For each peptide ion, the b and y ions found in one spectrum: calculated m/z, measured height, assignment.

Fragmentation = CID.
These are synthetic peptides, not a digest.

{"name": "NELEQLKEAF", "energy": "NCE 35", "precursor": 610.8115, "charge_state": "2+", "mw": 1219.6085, "peaks": {"237.123": [12, "y2"], "244.093": [24, "b2"], "357.177": [29, "b3"], "366.166": [6, "y3"], "428.232": [7, "b7 2+"], "486.219": [17, "b4"], "489.269": [3, "y8 2+"], "492.753": [45, "b8 2+"], "494.261": [45, "y4"], "528.272": [100, "b9 2+"], "553.790": [4, "y9 2+"], "614.278": [1, "b5"], "727.362": [44, "b6"], "735.404": [23, "y6"], "855.457": [13, "b7"], "864.446": [35, "y7"], "977.530": [34, "y8"], "984.500": [34, "b8"], "1055.537": [74, "b9"]}}

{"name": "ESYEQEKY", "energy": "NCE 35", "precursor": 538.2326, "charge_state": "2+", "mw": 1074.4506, "peaks": {"182.081": [91, "y1"], "217.082": [5, "b2"], "310.176": [80, "y2"], "348.664": [2, "y5 2+"], "380.145": [2, "b3"], "430.195": [38, "y6 2+"], "439.219": [100, "y3"], "447.696": [31, "b7 2+"], "473.711": [9, "y7 2+"], "509.188": [6, "b4"], "567.277": [83, "y4"], "637.246": [5, "b5"], "696.320": [36, "y5"], "766.289": [12, "b6"], "859.383": [31, "y6"], "894.384": [33, "b7"]}}

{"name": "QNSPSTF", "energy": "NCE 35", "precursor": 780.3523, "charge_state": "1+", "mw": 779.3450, "peaks": {"243.109": [4, "b2"], "267.134": [5, "y2"], "330.141": [8, "b3"], "354.166": [2, "y3"], "451.219": [100, "y4"], "514.226": [5, "b5"], "538.251": [42, "y5"], "615.273": [19, "b6"], "652.294": [3, "y6"]}}

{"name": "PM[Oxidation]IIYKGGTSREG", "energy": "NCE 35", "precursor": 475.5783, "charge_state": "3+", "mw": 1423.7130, "peaks": {"181.095": [8, "y3 2+"], "245.095": [29, "b2"], "275.135": [3, "y5 2+"], "332.156": [2, "y7 2+"], "358.180": [19, "b3"], "361.183": [3, "y3"], "381.715": [3, "b6 2+"], "396.204": [19, "y8 2+"], "410.225": [5, "b7 2+"], "438.736": [13, "b8 2+"], "448.215": [40, "y4"], "534.278": [32, "y10 2+"], "549.263": [10, "y5"], "590.820": [95, "y11 2+"], "606.284": [25, "y6"], "634.327": [25, "b5"], "663.306": [100, "y7"], "664.337": [95, "y12 2+"], "675.348": [2, "b12 2+"], "762.422": [8, "b6"], "791.401": [5, "y8"], "954.464": [5, "y9"]}}

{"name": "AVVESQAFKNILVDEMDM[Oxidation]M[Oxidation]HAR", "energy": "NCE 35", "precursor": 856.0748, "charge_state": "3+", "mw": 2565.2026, "peaks": {"270.181": [20, "b3"], "339.147": [20, "y5 2+"], "383.215": [20, "y3"], "462.180": [20, "y7 2+"], "480.761": [10, "b9 2+"], "486.256": [10, "b5"], "526.702": [20, "y8 2+"], "530.250": [20, "y4"], "537.783": [20, "b10 2+"], "584.215": [20, "y9 2+"], "594.325": [50, "b11 2+"], "614.314": [30, "b6"], "633.749": [20, "y10 2+"], "650.867": [30, "b12 2+"], "677.286": [40, "y5"], "685.352": [30, "b7"], "690.291": [20, "y11 2+"], "700.401": [30, "b13 2+"], "746.833": [20, "y12 2+"], "757.914": [30, "b14 2+"], "792.313": [90, "y6"], "803.855": [40, "y13 2+"], "822.436": [30, "b15 2+"], "832.420": [70, "b8"], "887.956": [10, "b16 2+"], "923.353": [50, "y7"], "941.436": [20, "y15 2+"], "945.469": [20, "b17 2+"], "960.515": [60, "b9"], "976.955": [60, "y16 2+"], "1040.984": [20, "y17 2+"], "1052.396": [60, "y8"], "1074.558": [50, "b10"], "1084.500": [80, "y18 2+"], "1092.505": [30, "b19 2+"], "1149.022": [60, "y19 2+"], "1161.034": [30, "b20 2+"], "1167.423": [100, "y9"], "1187.642": [60, "b11"], "1196.553": [80, "b21 2+"], "1198.556": [60, "y20 2+"], "1266.491": [50, "y10"], "1300.726": [50, "b12"], "1379.575": [20, "y11"], "1399.794": [30, "b13"], "1514.821": [20, "b14"]}}

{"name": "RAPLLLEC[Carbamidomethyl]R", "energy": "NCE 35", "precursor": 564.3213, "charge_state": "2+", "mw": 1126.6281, "peaks": {"175.119": [3, "y1"], "228.146": [3, "b2"], "335.150": [79, "y2"], "438.282": [5, "b4"], "450.752": [4, "y7 2+"], "464.192": [3, "y3"], "551.366": [11, "b5"], "577.276": [4, "y4"], "664.450": [17, "b6"], "690.360": [5, "y5"], "793.493": [100, "b7"], "803.444": [2, "y6"], "900.497": [25, "y7"], "953.524": [8, "b8"], "971.534": [22, "y8"]}}

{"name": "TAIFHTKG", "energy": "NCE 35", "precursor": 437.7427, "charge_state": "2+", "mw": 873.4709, "peaks": {"173.092": [50, "b2"], "204.134": [8, "y2"], "221.624": [2, "y4 2+"], "285.655": [2, "b5 2+"], "286.176": [34, "b3"], "295.158": [2, "y5 2+"], "305.182": [22, "y3"], "351.700": [94, "y6 2+"], "387.219": [25, "y7 2+"], "400.227": [41, "b7 2+"], "433.245": [2, "b4"], "442.241": [5, "y4"], "570.303": [14, "b5"], "589.309": [100, "y5"], "671.351": [8, "b6"], "702.393": [90, "y6"], "773.430": [3, "y7"]}}

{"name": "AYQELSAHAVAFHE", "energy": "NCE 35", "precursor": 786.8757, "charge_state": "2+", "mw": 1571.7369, "peaks": {"285.119": [24, "y2"], "363.166": [4, "b3"], "405.698": [3, "y7 2+"], "432.188": [11, "y3"], "441.217": [2, "y8 2+"], "484.733": [3, "y9 2+"], "486.233": [4, "b9 2+"], "492.209": [10, "b4"], "503.225": [30, "y4"], "535.767": [2, "b10 2+"], "541.275": [5, "y10 2+"], "571.285": [2, "b11 2+"], "602.293": [13, "y5"], "605.293": [14, "b5"], "605.796": [10, "y11 2+"], "644.820": [6, "b12 2+"], "669.826": [34, "y12 2+"], "673.330": [21, "y6"], "692.325": [8, "b6"], "713.349": [100, "b13 2+"], "751.357": [19, "y13 2+"], "763.362": [8, "b7"], "810.389": [28, "y7"], "881.426": [23, "y8"], "900.421": [13, "b8"], "968.458": [56, "y9"], "971.458": [17, "b9"], "1070.526": [55, "b10"], "1081.542": [23, "y10"], "1141.564": [30, "b11"], "1210.585": [15, "y11"], "1288.632": [47, "b12"], "1338.644": [3, "y12"], "1425.691": [5, "b13"]}}

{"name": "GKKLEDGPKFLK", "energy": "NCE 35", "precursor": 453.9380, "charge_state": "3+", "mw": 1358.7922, "peaks": {"130.602": [2, "y2 2+"], "147.113": [5, "y1"], "186.124": [12, "b2"], "260.197": [2, "y2"], "314.219": [2, "b3"], "316.710": [3, "y5 2+"], "336.190": [5, "b6 2+"], "345.221": [100, "y6 2+"], "402.734": [22, "y7 2+"], "407.265": [4, "y3"], "413.227": [3, "b8 2+"], "427.303": [5, "b4"], "467.256": [3, "y8 2+"], "477.274": [4, "b9 2+"], "523.798": [22, "y9 2+"], "535.360": [3, "y4"], "550.809": [5, "b10 2+"], "556.345": [13, "b5"], "587.845": [68, "y10 2+"], "607.351": [34, "b11 2+"], "632.413": [7, "y5"], "671.372": [39, "b6"], "689.434": [8, "y6"], "728.394": [1, "b7"], "804.461": [3, "y7"], "933.504": [2, "y8"], "1046.588": [3, "y9"]}}

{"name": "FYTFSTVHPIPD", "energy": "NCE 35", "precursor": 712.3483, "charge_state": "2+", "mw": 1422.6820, "peaks": {"231.098": [34, "y2"], "311.139": [12, "b2"], "344.182": [3, "y3"], "389.708": [1, "y7 2+"], "412.187": [11, "b3"], "433.224": [2, "y8 2+"], "441.234": [7, "y4"], "492.235": [3, "b8 2+"], "506.759": [3, "y9 2+"], "540.761": [13, "b9 2+"], "557.282": [7, "y10 2+"], "559.255": [4, "b4"], "578.293": [22, "y5"], "597.303": [9, "b10 2+"], "638.814": [9, "y11 2+"], "645.830": [15, "b11 2+"], "646.287": [15, "b5"], "677.362": [14, "y6"], "747.335": [3, "b6"], "778.409": [18, "y7"], "846.403": [7, "b7"], "865.441": [35, "y8"], "983.462": [12, "b8"], "1012.510": [23, "y9"], "1080.515": [4, "b9"], "1113.557": [55, "y10"], "1193.599": [100, "b10"]}}

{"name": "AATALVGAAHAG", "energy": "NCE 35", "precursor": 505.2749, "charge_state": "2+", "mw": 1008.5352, "peaks": {"147.076": [2, "y2"], "244.129": [3, "b3"], "284.135": [15, "y3"], "315.166": [6, "b4"], "355.172": [17, "y4"], "383.714": [2, "y9 2+"], "426.210": [29, "y5"], "428.250": [33, "b5"], "432.240": [21, "b10 2+"], "434.238": [13, "y10 2+"], "467.759": [18, "b11 2+"], "483.231": [100, "y6"], "527.319": [53, "b6"], "582.299": [49, "y7"], "584.340": [19, "b7"], "655.377": [15, "b8"], "695.383": [16, "y8"], "726.414": [18, "b9"], "766.421": [6, "y9"], "863.473": [27, "b10"], "867.468": [4, "y10"]}}

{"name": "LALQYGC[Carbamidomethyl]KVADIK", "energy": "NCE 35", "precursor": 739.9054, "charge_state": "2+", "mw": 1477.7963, "peaks": {"260.197": [34, "y2"], "298.213": [3, "b3"], "375.224": [5, "y3"], "426.271": [4, "b4"], "445.742": [2, "y8 2+"], "446.261": [10, "y4"], "517.279": [2, "b9 2+"], "527.273": [3, "y9 2+"], "545.329": [8, "y5"], "552.797": [1, "b10 2+"], "589.334": [6, "b5"], "591.303": [9, "y10 2+"], "610.311": [10, "b11 2+"], "646.356": [2, "b6"], "647.845": [48, "y11 2+"], "666.853": [3, "b12 2+"], "673.424": [5, "y6"], "683.363": [8, "y12 2+"], "806.387": [3, "b7"], "833.455": [7, "y7"], "890.476": [49, "y8"], "934.482": [5, "b8"], "1033.550": [12, "b9"], "1053.540": [44, "y9"], "1104.587": [8, "b10"], "1181.598": [8, "y10"], "1219.614": [100, "b11"], "1294.682": [3, "y11"], "1332.698": [13, "b12"]}}